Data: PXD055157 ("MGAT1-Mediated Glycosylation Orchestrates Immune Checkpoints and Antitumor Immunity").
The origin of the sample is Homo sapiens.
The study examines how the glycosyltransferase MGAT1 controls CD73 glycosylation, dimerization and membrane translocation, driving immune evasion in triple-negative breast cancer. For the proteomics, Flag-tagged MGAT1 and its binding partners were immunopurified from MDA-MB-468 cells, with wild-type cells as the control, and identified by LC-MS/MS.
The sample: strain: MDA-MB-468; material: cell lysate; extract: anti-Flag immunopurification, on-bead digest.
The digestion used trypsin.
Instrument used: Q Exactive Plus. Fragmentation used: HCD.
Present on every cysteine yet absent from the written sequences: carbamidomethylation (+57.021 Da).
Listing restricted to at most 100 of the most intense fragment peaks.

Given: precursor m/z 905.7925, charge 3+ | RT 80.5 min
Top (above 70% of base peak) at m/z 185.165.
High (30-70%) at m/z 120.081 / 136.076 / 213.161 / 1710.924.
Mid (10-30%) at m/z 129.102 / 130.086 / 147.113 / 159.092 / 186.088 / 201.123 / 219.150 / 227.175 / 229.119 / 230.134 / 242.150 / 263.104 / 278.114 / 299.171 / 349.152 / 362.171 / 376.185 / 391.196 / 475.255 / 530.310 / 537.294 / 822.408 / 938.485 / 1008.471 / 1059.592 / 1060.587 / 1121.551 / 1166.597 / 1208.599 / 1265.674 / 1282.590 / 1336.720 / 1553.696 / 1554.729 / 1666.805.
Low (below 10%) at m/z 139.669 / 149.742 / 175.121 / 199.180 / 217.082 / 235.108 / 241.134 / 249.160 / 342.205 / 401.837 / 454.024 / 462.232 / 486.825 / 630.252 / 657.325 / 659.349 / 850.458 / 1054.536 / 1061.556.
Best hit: IVFDILANYLSEESLADYEHFVK - 99%
Formula: C127H187N27O39
Precursor mass error: +2.8 ppm
Share of listed intensity explained: 64%
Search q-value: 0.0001
From protein: Protein Shroom2 (SHROOM2, Q13796)
Position in protein: 1558-1580
Residues the ladder does not order: I1-V2, F3-D4, I5-Y9, S11-E13, A16-D17, H20-V22
Peak identities: 147.113: y1 | 530.310: y4 | 659.349: y5 | 822.408: y6 | 1008.471: y8 | 1121.551: y9 | 1208.599: y10 | 1553.696: y13 | 1666.805: y14 | 213.161: b2 | 475.255: b4 | 129.102: y1-H2O | 130.086: y1-NH3 | 185.165: a2 | 186.088: internal AN | 199.180: internal IL-CO | 201.123: internal LS | 217.082: internal SE | 227.175: internal IL | 229.119: internal DI | 235.108: internal FD-CO | 263.104: internal FD | 278.114: internal NY | 299.171: internal LAN | 342.205: internal DIL | 349.152: internal ANY | 362.171: internal VFD | 376.185: internal FDI | 391.196: internal NYL | 462.232: internal LANY | 120.081: immonium F | 136.076: immonium Y